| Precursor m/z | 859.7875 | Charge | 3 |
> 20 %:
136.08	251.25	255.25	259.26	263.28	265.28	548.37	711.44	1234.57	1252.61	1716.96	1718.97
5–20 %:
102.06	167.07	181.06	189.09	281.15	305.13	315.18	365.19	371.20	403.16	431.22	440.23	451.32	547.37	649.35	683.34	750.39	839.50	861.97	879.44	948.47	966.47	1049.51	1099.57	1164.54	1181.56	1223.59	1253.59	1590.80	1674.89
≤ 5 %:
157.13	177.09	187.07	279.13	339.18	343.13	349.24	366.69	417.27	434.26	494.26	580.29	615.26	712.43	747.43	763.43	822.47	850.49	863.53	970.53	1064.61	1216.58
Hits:
1. [TMTpro]-ESQTESTNAILEMQYPK[TMTpro] (almost certain)
Mods: a TMTpro tag on the N-terminus and a TMTpro tag on K17; Molecular formula: C99[13C]14H183N23[15N]4O38S; Theoretical neutral mass: 2576.3289 Da; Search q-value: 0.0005; Observed mass: 2576.341 Da
Annotation: {"451.32": "y1", "548.37": "y2", "711.44": "y3", "839.50": "y4", "970.53": "y5", "1099.57": "y6", "434.26": "b1", "649.35": "b3", "750.39": "b4", "879.44": "b5", "966.47": "b6", "1181.56": "b8", "1252.61": "b9", "822.47": "y4-17", "948.47": "b6-18", "1049.51": "b7-18", "1164.54": "b8-17", "1234.57": "b9-18", "1590.80": "b12-17", "136.08": "Y immonium"}

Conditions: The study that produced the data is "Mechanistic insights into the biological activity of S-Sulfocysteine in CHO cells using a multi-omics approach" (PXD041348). Source species: Cricetulus griseus. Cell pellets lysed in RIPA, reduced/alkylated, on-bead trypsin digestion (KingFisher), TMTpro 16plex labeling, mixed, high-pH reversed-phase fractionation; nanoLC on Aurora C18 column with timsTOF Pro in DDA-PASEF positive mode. Experimental condition: run type: fraction series; strain: CHO-K1 GS; material: cells; extract: tryptic peptides, high pH reversed-phase fraction; fraction: fraction 2. Proteolysis was carried out with trypsin. Instrument = timsTOF Pro.